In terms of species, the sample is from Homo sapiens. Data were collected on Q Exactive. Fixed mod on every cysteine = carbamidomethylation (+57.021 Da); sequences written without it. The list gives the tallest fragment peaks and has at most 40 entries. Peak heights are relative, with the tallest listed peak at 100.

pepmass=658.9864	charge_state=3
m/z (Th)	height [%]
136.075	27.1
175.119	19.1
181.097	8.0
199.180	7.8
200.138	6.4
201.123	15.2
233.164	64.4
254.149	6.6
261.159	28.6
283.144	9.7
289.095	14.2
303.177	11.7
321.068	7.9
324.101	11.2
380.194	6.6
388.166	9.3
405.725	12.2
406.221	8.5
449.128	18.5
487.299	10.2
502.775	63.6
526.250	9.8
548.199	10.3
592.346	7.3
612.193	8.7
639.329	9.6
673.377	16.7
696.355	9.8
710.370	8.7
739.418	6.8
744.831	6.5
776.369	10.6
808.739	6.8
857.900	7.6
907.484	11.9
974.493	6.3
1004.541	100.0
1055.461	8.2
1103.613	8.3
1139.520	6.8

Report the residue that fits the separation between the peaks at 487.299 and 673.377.
The difference is 186.078, which corresponds to tryptophan (W), residue mass 186.079.

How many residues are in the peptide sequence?
Length: 15 residues.

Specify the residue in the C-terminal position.
It is arginine (R).

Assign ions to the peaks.
* 175.119 = y1 +R
* 303.177 = y2 +Q
* 487.299 = y4 +AI
* 673.377 = y5 +W
* 405.725 = y6^2 +H
* 907.484 = y7 +P
* 1004.541 = y8 +P
* 502.775 = y8^2
* 1103.613 = y9 +V
* 696.355 = y11^2 +CQ
* 776.369 = y12^2 +C
* 857.900 = y13^2 +Y
* 261.159 = b2 +IF
* 744.831 = b11^2
* 233.164 = a2
* 289.095 = internal CQ
* 321.068 = internal CC
* 324.101 = internal YC
* 388.166 = internal CQV
* 449.128 = internal CCQ
* 548.199 = internal CCQV
* 612.193 = internal YCCQ
* 136.075 = Imm-Y
* 406.221 = y6^2 M+1

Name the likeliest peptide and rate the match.
1. IFYCCQVPPHWAIQR, probability 0.99

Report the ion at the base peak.
m/z 1004.541, ion y8, the last 8 residues (PPHWAIQR), charge 1+.

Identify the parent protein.
Tetratricopeptide repeat protein 27 (TTC27, Q6P3X3), residues 430 to 444.